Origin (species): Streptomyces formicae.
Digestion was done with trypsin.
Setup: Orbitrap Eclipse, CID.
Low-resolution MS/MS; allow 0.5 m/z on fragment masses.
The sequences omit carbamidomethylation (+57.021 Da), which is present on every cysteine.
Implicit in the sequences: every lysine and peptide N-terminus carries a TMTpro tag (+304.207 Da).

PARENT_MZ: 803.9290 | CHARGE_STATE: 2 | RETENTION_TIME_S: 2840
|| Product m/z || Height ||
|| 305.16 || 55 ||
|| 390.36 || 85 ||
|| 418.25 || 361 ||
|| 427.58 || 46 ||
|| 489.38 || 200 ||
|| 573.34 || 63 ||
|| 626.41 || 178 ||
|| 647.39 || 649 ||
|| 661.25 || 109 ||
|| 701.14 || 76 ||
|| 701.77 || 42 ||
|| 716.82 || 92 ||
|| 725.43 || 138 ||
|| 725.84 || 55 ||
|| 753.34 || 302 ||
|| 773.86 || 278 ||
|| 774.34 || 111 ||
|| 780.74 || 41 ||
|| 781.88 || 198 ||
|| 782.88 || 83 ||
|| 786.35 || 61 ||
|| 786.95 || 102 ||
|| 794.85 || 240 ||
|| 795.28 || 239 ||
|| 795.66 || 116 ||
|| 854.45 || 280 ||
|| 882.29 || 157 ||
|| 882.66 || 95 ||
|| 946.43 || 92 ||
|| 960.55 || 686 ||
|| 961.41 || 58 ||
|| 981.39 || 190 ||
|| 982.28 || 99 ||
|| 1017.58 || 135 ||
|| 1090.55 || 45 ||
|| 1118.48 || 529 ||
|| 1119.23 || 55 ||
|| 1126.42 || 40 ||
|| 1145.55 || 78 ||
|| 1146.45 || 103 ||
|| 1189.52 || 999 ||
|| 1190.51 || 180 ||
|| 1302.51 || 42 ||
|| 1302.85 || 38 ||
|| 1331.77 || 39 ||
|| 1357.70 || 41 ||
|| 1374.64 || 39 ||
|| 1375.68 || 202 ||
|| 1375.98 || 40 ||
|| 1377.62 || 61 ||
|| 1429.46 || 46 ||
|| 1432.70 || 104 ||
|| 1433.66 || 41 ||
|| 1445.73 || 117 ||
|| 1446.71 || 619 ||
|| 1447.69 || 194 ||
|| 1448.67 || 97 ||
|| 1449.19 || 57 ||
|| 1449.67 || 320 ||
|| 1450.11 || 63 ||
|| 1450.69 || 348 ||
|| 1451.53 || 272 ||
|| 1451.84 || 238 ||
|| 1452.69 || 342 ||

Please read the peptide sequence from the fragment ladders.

The neutral mass is 1605.843 Da for the 2+ precursor at m/z 803.9290.

In the y series, reading runs from the C-terminus and begins at water plus a proton (19.018):
y ion 753.34: +734.32 = a gap that this step does not resolve
y ion 882.29: +128.95 = E
y ion 981.39: +99.10 = V
y ion 1118.48: +137.09 = H
y ion 1189.52: +71.04 = A
Taking the last y ion from MH+ leaves 417.33 = L/I with the terminal +304.21

Here is the b series, read from the N-terminus and starting from a proton (1.007):
b1 418.25: +417.24 = L/I with the terminal +304.21
b2 489.38: +71.13 = A
b3 626.41: +137.03 = H
b4 725.43: +99.02 = V
b5 854.45: +129.02 = E
b6 1017.58: +163.13 = Y
b7 1145.55: +127.97 = Q
b9 1375.68: +230.13 = a mass that would fit D + D, or E + T, or M + V
b10 1432.70: +57.02 = G
Final b -> MH+ less water: 156.14 = R

Result: LAHVEYQ[230.13 Da]GR, incomplete where a mass is shown. Leu and Ile weigh the same, so both are written L.

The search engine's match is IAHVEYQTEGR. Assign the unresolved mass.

- TE: calculated 230.090, observed 230.13
Whole peptide: calculated 1605.844 Da, measured 1605.843.

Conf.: high, 99%
Explained peaks: 390.36 (a1); 418.25 (b1); 489.38 (b2); 626.41 (b3); 716.82 (b10++); 725.43 (b4); 753.34 (y6); 794.85 (p-H2O++); 854.45 (b5); 882.29 (y7); 981.39 (y8); 982.28 (y8 iso1); 1017.58 (b6); 1118.48 (y9); 1145.55 (b7); 1189.52 (y10); 1190.51 (y10 iso1); 1357.70 (b9-H2O); 1375.68 (b9); 1432.70 (b10); 1433.66 (b10 iso1)